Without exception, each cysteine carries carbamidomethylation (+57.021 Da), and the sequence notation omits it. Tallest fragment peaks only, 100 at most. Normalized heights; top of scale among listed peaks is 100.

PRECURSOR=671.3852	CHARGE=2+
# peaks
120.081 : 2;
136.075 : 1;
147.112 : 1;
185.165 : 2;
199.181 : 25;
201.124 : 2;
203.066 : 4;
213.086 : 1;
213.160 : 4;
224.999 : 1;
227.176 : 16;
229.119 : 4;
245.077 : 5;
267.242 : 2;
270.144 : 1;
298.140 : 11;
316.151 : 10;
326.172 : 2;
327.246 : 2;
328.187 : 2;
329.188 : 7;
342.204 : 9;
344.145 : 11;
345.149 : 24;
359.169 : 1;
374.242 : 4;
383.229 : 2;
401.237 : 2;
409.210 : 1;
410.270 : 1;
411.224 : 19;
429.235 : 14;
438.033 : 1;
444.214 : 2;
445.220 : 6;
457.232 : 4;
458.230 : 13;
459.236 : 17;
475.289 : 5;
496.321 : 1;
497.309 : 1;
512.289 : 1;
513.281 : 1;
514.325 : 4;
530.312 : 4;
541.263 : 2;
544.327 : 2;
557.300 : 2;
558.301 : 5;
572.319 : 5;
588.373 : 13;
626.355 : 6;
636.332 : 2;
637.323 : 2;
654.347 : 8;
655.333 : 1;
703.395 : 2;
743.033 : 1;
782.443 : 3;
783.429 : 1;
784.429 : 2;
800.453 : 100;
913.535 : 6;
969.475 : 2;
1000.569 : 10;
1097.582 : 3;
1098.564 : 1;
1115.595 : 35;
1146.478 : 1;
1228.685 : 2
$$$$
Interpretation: ILDSIPDLTNLK
Match confidence: very strong
Modifications: none; Molecular formula: C60H104N14O20; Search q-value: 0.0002; From protein: Protein Abitram (LOC113499520, A0A7E5W579); Protein positions: 7-18; Organism: Trichoplusia ni
Peak identities:
147.112 y1+
199.181 a2+
201.124 internal-SI
203.066 internal-DS
213.086 internal-PD
227.176 b2+
229.119 internal-LD
298.140 internal-LDS-H2O
316.151 internal-LDS
326.172 internal-IPD
342.204 b3+
374.242 y3+
401.237 a4+
411.224 b4-H2O+
429.235 b4+
475.289 y4+
541.263 internal-PDLTN
558.301 y10++
588.373 y5+
654.347 internal-PDLTNL
703.395 y6+
782.443 y7-H2O+
783.429 y7-NH3+
800.453 y7+
913.535 y8+
1000.569 y9+
1097.582 y10-H2O+
1098.564 y10-NH3+
1115.595 y10+
1228.685 y11+

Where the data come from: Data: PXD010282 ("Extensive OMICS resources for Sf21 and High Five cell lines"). Species in the dataset: Spodoptera frugiperda and Trichoplusia ni. The sample: strain: High Five; material: cells; extract: tryptic peptides, high pH reversed-phase prefractionated; method: MaxQuant Andromeda peak list, HCD FTMS. Protein digestion was performed with trypsin. Note that fragments of known charge are reported as if singly charged.